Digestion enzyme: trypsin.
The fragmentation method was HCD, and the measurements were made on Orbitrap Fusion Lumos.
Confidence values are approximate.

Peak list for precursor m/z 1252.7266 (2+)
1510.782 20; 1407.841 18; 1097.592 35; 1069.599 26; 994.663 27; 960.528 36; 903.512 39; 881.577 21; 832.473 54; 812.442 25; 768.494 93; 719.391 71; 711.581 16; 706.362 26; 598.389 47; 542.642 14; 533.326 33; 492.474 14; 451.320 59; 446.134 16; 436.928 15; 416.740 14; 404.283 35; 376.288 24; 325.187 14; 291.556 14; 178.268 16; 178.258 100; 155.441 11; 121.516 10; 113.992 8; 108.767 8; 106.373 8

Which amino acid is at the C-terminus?
It is lysine (K).

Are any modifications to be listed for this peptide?
Affirmative: a TMTpro tag on the N-terminus and a TMTpro tag on K18.

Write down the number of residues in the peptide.
Number of residues: 18.

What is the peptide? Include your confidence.
(tmtpro)-VEADLAGHGQEVLIGLFK(tmtpro), probability 0.99

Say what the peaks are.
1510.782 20 b12; 1407.841 18 unknown; 1097.592 35 b8; 1069.599 26 a8; 994.663 27 y6; 960.528 36 b7; 903.512 39 b6; 881.577 21 y5; 832.473 54 b5; 812.442 25 b13^2+; 768.494 93 y4; 719.391 71 b4; 711.581 16 unknown; 706.362 26 b11^2+; 598.389 47 y2; 542.642 14 unknown; 533.326 33 b2; 492.474 14 unknown; 451.320 59 y1; 446.134 16 unknown; 436.928 15 unknown; 416.740 14 unknown; 404.283 35 b1; 376.288 24 a1; 325.187 14 unknown; 291.556 14 unknown; 178.268 16 unknown; 178.258 100 unknown; 155.441 11 unknown; 121.516 10 unknown; 113.992 8 unknown; 108.767 8 unknown; 106.373 8 unknown